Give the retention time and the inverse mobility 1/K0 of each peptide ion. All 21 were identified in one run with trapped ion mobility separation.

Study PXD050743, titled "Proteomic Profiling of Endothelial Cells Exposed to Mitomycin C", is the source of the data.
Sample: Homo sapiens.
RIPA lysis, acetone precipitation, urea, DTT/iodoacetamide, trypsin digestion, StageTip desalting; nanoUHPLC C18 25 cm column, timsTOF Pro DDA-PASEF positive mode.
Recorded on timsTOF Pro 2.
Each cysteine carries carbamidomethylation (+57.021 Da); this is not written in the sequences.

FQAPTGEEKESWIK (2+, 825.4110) RT 25.0 min; 1/K0 = 1.090
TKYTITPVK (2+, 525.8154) RT 13.7 min; 1/K0 = 0.876
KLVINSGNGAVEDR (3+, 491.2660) RT 14.0 min; 1/K0 = 0.771
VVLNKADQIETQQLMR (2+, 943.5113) RT 28.2 min; 1/K0 = 1.182
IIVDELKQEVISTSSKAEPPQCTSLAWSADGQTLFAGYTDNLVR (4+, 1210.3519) RT 58.6 min; 1/K0 = 1.048
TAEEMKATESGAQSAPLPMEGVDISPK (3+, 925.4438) RT 36.9 min; 1/K0 = 1.084
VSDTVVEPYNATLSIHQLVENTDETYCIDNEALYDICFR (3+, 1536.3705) RT 60.6 min; 1/K0 = 1.288
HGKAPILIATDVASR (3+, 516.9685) RT 24.0 min; 1/K0 = 0.822
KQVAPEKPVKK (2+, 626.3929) RT 5.4 min; 1/K0 = 0.920
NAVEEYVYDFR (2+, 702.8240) RT 39.2 min; 1/K0 = 1.003
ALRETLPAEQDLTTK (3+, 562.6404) RT 23.6 min; 1/K0 = 0.802
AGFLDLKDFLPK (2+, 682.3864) RT 58.1 min; 1/K0 = 1.031
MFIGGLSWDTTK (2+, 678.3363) RT 48.9 min; 1/K0 = 0.980
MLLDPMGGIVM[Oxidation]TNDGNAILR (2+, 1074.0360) RT 56.6 min; 1/K0 = 1.217
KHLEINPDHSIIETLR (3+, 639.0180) RT 29.3 min; 1/K0 = 0.870
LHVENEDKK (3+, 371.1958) RT 5.7 min; 1/K0 = 0.699
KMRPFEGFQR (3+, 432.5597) RT 16.4 min; 1/K0 = 0.759
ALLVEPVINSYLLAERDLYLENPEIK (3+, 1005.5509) RT 61.5 min; 1/K0 = 1.114
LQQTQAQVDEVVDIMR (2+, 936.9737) RT 44.6 min; 1/K0 = 1.140
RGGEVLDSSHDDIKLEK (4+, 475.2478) RT 15.9 min; 1/K0 = 0.787
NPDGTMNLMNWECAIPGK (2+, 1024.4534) RT 52.8 min; 1/K0 = 1.192